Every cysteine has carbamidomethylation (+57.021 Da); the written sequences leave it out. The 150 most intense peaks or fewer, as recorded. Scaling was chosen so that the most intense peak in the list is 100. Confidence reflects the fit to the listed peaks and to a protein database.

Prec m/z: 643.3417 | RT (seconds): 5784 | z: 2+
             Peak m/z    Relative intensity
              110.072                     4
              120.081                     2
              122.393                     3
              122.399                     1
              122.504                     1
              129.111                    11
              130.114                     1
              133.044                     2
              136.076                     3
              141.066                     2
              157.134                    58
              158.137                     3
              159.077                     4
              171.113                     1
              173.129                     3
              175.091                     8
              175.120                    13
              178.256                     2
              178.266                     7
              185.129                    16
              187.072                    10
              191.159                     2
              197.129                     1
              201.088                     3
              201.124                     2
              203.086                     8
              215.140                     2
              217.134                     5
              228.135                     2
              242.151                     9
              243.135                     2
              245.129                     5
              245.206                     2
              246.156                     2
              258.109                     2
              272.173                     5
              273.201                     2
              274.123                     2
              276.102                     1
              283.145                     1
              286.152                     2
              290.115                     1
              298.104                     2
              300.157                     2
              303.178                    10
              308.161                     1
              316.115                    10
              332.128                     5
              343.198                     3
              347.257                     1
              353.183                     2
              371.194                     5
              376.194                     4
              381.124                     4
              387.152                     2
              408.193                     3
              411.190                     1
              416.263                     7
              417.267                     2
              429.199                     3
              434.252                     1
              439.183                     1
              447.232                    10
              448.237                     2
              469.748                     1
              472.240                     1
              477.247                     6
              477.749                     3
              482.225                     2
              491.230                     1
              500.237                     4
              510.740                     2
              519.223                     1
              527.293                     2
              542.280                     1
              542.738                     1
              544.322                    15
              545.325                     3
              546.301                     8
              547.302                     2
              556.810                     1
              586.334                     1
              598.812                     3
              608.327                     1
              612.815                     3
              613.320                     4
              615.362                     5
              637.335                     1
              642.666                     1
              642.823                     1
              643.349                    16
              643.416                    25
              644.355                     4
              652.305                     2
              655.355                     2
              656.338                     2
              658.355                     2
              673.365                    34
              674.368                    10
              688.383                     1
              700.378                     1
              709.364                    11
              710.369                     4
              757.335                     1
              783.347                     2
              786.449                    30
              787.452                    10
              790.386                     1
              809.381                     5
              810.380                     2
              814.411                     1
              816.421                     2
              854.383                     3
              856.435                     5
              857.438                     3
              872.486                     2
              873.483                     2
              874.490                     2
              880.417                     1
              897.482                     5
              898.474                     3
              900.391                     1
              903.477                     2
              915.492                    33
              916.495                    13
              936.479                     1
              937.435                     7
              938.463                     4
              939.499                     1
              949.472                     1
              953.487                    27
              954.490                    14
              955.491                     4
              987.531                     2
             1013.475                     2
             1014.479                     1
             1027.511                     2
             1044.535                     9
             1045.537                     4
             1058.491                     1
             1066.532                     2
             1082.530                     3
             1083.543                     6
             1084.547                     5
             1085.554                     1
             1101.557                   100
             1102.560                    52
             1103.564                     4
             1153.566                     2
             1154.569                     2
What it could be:
  AIGEEIEQLQR (very strong, 99%)
Modified residues: none
Molecular formula: C54H92N16O20
Calculated mass: 1284.6674 Da
Error: +1.1 ppm
Bonds covered: 9 of 10
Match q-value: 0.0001
Fragment annotation: {"175.120": "y1 +R", "303.178": "y2 +Q", "416.263": "y3 +L", "544.322": "y4 +Q", "673.365": "y5 +E", "786.449": "y6 +I", "915.492": "y7 +E", "1044.535": "y8 +E", "1101.557": "y9 +G", "185.129": "b2 +AI", "242.151": "b3 +G", "371.194": "b4 +E", "500.237": "b5 +E", "613.320": "b6 +I", "286.152": "y2-NH3", "527.293": "y4-NH3", "655.355": "y5-H2O", "656.338": "y5-NH3", "897.482": "y7-H2O", "1027.511": "y8-NH3", "1083.543": "y9-H2O", "542.280": "y9-H2O^2", "353.183": "b4-H2O", "482.225": "b5-H2O", "157.134": "a2", "343.198": "a4", "472.240": "a5", "159.077": "GE-CO internal", "171.113": "IG internal", "187.072": "GE internal", "215.140": "EI-CO internal", "243.135": "EI internal", "258.109": "EQ internal", "298.104": "GEE-H2O internal", "300.157": "IGE internal", "316.115": "GEE internal", "429.199": "IGEE internal", "158.137": "a2 iso1", "417.267": "y3 iso1", "545.325": "y4 iso1", "674.368": "y5 iso1", "787.452": "y6 iso1", "916.495": "y7 iso1", "1045.537": "y8 iso1", "1084.547": "y9-H2O iso1", "1085.554": "y9-H2O iso2", "1102.560": "y9 iso1", "1103.564": "y9 iso2"}

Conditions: Sampled organism(s): Rhizobium etli CFN 42. Comparative proteomics of Rhizobium etli CFN42 grown free-living for 6 h in ammonium-succinate minimal medium versus bacteroids isolated from Phaseolus vulgaris nodules at 18 days post-inoculation. Protein profiles were used to identify condition-specific isoenzymes and to infer transcriptional regulatory networks for each state. Proteolysis was carried out with trypsin. Note that the data were acquired on LTQ with HCD fragmentation.